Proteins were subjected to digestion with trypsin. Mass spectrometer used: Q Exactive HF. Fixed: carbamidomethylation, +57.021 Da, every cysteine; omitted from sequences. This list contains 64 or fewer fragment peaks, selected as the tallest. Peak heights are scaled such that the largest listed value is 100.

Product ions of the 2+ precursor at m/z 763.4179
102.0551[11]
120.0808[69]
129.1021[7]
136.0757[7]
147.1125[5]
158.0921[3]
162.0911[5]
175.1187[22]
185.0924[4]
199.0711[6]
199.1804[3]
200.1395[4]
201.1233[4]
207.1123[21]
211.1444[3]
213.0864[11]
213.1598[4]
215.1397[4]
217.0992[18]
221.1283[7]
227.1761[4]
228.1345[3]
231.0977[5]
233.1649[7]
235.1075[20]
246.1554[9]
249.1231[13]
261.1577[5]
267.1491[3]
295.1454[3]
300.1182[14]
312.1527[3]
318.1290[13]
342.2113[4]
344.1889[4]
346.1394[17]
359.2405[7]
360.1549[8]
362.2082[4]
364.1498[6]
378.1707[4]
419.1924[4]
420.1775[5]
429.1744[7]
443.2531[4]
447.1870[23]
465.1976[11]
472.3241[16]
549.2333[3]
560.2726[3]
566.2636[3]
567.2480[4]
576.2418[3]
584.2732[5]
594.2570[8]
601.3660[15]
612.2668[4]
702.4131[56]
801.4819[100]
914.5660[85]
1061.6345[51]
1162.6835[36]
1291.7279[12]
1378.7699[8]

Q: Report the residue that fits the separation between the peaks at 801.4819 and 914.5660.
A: Delta = 113.0841; match: leucine or isoleucine (L/I) (residue mass 113.0841).

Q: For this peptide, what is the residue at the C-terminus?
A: The residue is arginine (R).

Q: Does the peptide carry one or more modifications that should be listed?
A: Nope.

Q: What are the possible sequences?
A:
- FSETFIVTEILAR	confident

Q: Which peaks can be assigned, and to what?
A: E immonium at 102.0551, F immonium at 120.0808, y1-17 at 158.0921, y1 at 175.1187, int IL-28 at 199.1804, int VT at 201.1233, a2 at 207.1123, int ET-18 at 213.0864, int IV at 213.1598, b2-18 at 217.0992, int TF-28 at 221.1283, int IL at 227.1761, int ET at 231.0977, int FI-28 at 233.1649, b2 at 235.1075, y2 at 246.1554, int TF at 249.1231, int FI at 261.1577, int SET-18 at 300.1182, int SET at 318.1290, y3-17 at 342.2113, b3-18 at 346.1394, y3 at 359.2405, int TFI at 362.2082, b3 at 364.1498, int IVTE at 443.2531, b4-18 at 447.1870, b4 at 465.1976, y4 at 472.3241, a5 at 584.2732, b5-18 at 594.2570, y5 at 601.3660, b5 at 612.2668, y6 at 702.4131, y7 at 801.4819, y8 at 914.5660, y9 at 1061.6345, y10 at 1162.6835, y11 at 1291.7279

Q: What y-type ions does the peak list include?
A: y1, y2, y3, y4, y5, y6, y7, y8, y9, y10 and y11.

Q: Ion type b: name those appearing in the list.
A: b2, b3, b4 and b5.

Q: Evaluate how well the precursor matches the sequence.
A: Calculation gives m/z 763.4167, hence an error of +1.6 ppm.

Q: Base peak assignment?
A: m/z: 801.4819 | Ion: y7 | Description: the last 7 residues (VTEILAR), charge 1+